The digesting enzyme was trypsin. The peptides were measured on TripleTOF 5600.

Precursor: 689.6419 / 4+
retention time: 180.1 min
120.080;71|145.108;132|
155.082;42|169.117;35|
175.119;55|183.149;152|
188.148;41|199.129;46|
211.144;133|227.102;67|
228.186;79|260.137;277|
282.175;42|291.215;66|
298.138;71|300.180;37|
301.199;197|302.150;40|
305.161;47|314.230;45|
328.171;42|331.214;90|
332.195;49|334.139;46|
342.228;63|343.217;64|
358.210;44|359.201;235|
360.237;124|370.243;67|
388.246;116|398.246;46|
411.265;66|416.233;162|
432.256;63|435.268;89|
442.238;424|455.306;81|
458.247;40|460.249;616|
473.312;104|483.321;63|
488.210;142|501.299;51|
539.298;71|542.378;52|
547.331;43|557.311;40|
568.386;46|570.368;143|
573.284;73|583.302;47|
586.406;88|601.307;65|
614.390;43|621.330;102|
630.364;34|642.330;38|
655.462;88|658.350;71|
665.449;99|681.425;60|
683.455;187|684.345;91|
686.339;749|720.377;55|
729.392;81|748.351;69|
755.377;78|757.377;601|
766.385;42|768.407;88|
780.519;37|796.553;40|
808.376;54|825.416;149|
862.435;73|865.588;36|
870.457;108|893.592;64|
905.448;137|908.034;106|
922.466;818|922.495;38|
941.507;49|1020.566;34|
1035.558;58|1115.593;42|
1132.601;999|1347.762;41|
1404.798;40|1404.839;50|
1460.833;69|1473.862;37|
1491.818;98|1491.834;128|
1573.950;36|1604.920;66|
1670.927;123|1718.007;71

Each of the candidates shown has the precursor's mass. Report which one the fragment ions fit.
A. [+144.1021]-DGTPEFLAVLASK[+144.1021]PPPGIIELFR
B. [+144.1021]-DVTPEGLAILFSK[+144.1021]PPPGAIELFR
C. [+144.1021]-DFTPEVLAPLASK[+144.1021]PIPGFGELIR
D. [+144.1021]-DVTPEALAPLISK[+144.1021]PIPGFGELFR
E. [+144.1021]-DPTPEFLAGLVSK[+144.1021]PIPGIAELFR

[+144.1021]-DVTPEALAPLISK[+144.1021]PIPGFGELFR, candidate D. Count of matched b and y ions: 3 for A, 7 for B, 3 for C, 21 for D and 4 for E.

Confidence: near certain, 99%
Peak annotations:
m/z 120.080: immonium F
m/z 145.108: cleaved tag
m/z 175.119: y1+
m/z 183.149: int(PL-CO)
m/z 211.144: int(PL)
m/z 227.102: int(PE)
m/z 260.137: b1+
m/z 298.138: int(PEA)
m/z 302.150: int(PGF)
m/z 305.161: y2-NH3+
m/z 331.214: a2+
m/z 334.139: int(FGE)
m/z 359.201: b2+
m/z 432.256: a3+
m/z 435.268: y3+
m/z 442.238: b3-H2O+
m/z 460.249: b3+
m/z 488.210: int(PGFGE)
m/z 539.298: b4-H2O+
m/z 557.311: b4+
m/z 570.368: int(ISK[+144.1021]P)
m/z 621.330: y5+
m/z 658.350: a5+
m/z 683.455: int(PLISK[+144.1021])
m/z 686.339: b5+
m/z 757.377: b6+
m/z 768.407: y6+
m/z 825.416: y7+
m/z 870.457: b7+
m/z 905.448: y8-NH3+
m/z 908.034: y15++
m/z 922.466: y8+
m/z 941.507: b8+
m/z 1020.566: b9-H2O+
m/z 1035.558: y9+
m/z 1115.593: y10-NH3+
m/z 1132.601: y10+
m/z 1404.798: y11+
m/z 1491.834: y12+
m/z 1604.920: y13+
m/z 1718.007: y14+